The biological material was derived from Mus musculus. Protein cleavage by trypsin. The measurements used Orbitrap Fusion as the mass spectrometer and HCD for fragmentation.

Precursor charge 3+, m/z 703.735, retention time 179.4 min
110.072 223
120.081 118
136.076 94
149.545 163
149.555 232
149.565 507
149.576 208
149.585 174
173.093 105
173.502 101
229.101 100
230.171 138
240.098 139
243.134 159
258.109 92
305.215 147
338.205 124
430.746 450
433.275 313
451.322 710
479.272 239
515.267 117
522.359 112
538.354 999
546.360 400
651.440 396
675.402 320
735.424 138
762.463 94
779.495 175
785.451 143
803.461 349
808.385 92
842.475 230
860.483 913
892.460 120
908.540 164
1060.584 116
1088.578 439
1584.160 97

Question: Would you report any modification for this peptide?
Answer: Yes - a TMTpro tag on the N-terminus and a TMTpro tag on K13.

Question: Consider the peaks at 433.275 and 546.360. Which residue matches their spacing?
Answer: The residue matching the gap of 113.085 is leucine or isoleucine (L/I), residue mass 113.084.

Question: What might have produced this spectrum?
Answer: [+304.2071]-QLEQGPMIEQLSK[+304.2071]
Chance of being right: 99%

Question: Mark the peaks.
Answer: 229.10 = int PM; 240.10 = int EQ-H2O; 243.13 = int LE; 258.11 = int EQ; 305.22 = cleaved tag; 433.28 = b1; 451.32 = y1; 538.35 = y2; 546.36 = b2; 651.44 = y3; 675.40 = b3; 779.50 = y4; 785.45 = b4-H2O; 803.46 = b4; 842.48 = b5-H2O; 860.48 = b5; 908.54 = y5; 1060.58 = a7; 1088.58 = b7